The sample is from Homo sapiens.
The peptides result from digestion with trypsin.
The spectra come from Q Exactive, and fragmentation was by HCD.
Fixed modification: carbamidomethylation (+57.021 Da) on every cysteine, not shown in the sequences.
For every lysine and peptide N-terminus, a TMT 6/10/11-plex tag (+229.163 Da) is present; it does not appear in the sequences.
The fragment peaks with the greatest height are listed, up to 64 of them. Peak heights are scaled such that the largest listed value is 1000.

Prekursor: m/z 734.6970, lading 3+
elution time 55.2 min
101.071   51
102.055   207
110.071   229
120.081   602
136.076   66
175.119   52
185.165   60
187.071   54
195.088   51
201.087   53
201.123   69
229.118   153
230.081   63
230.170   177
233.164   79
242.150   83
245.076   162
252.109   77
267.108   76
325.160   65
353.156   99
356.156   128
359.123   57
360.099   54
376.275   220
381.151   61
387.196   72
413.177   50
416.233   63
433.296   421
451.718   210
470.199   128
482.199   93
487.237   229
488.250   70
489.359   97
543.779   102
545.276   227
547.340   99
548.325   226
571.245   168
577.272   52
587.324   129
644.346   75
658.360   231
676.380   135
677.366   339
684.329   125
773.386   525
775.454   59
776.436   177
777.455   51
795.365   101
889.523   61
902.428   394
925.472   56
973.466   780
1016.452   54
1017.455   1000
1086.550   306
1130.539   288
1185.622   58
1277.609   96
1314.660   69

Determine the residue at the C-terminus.
Alanine (A).

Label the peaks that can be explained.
{"imm. Q": 101.071, "imm. E": 102.055, "imm. H": 110.071, "imm. F": 120.081, "internal-GH": 195.088, "y2-H2O": 201.087, "internal-LD-CO": 201.123, "internal-LD": 229.118, "intact tag": 230.170, "internal-LQ": 242.150, "internal-DE": 245.076, "internal-GGH": 252.109, "internal-HE": 267.108, "internal-TGGH": 353.156, "y3": 356.156, "internal-GGHE": 381.151, "y4": 413.177, "b2": 416.233, "y5": 470.199, "b3": 545.276, "y6": 571.245, "b4": 658.360, "y7": 684.329, "b5": 773.386, "y8-NH3": 795.365, "b6": 902.428, "y9": 925.472, "b7": 1017.455, "b8": 1130.539, "y11": 1185.622, "b9": 1277.609}

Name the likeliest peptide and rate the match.
GEELDEDLFLQLTGGHEA (99%)